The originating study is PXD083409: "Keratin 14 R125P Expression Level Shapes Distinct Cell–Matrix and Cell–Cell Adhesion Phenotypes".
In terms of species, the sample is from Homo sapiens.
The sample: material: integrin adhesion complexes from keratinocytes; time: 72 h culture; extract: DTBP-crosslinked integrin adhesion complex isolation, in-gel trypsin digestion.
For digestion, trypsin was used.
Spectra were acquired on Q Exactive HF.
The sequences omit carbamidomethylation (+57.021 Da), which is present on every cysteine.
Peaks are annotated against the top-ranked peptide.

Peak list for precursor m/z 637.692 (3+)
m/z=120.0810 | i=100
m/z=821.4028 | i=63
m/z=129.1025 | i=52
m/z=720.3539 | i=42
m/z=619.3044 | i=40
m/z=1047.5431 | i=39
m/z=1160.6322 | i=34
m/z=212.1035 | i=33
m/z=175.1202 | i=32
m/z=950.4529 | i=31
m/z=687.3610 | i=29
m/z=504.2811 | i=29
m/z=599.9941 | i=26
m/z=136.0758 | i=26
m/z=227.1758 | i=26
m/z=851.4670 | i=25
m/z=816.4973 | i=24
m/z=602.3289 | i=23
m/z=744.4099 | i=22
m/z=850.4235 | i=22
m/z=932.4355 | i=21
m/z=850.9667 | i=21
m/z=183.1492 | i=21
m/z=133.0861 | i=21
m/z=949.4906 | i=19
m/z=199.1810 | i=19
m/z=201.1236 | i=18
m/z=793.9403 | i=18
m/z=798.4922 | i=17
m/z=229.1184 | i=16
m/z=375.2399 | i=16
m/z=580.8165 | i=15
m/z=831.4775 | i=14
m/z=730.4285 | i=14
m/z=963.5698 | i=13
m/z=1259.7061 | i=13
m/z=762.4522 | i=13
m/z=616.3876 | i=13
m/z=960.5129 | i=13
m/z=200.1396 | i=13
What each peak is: y9 1047.5431, y10 1160.6322, y1 175.1202, y16+++ 599.9941, y15++ M+1 851.4670, y5 602.3289, y13++ 744.4099, y15++ 850.9667, a2 183.1492, y14++ 793.9403, y10++ 580.8165, y7 831.4775, y6 730.4285, y11 1259.7061, y8 960.5129
Suggested sequence: LPNVDLVLSQ[Deamidated]TKQDIAR 99%
Modifications: deamidation on Q10 | Theoretical neutral mass: 1910.0473 Da | Intensity explained: 31% | Backbone bonds with an ion: 12 of 16 | Source protein: Laminin subunit beta-3 (LAMB3, Q13751) | Position in protein: 942-958 | Species: Homo sapiens | Measured neutral mass: 1910.054 Da